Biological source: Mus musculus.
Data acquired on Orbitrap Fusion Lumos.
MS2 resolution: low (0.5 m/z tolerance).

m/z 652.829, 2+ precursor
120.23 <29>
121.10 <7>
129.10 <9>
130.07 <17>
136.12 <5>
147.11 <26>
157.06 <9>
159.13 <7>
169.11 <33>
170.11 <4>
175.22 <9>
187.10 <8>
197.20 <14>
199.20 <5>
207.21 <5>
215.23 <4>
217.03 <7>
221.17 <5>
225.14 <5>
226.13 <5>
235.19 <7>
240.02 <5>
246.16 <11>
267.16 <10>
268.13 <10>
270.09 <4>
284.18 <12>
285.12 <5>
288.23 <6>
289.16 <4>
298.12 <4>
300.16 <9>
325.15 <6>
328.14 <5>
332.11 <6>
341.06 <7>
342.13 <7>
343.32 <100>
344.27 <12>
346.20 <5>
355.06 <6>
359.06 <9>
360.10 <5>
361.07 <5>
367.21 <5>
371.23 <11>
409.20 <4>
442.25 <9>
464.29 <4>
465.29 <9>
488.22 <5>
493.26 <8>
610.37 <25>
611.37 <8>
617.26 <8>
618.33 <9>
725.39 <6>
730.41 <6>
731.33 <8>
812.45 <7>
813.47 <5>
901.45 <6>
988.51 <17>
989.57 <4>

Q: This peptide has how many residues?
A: Length: 12 residues.

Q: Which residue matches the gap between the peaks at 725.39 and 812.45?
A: The distance between the peaks is 87.06, which fits the residue mass of serine (S), 87.03.

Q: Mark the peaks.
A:
F immonium: 120.23
y1-H2O: 129.10
y1-NH3: 130.07
y1: 147.11
b2: 199.20
y2: 246.16
y3-H2O: 325.15
b3-H2O: 328.14
y3: 343.32
b3: 346.20
y4: 442.25
a4: 465.29
b4: 493.26
y6: 610.37
y6 13C: 611.37
y7: 725.39
y8: 812.45
y8 13C: 813.47

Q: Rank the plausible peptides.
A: (-17.03)-QSFFSDPAVPVK
Estimated confidence: 0.99

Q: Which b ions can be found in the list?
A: b2, b3 and b4.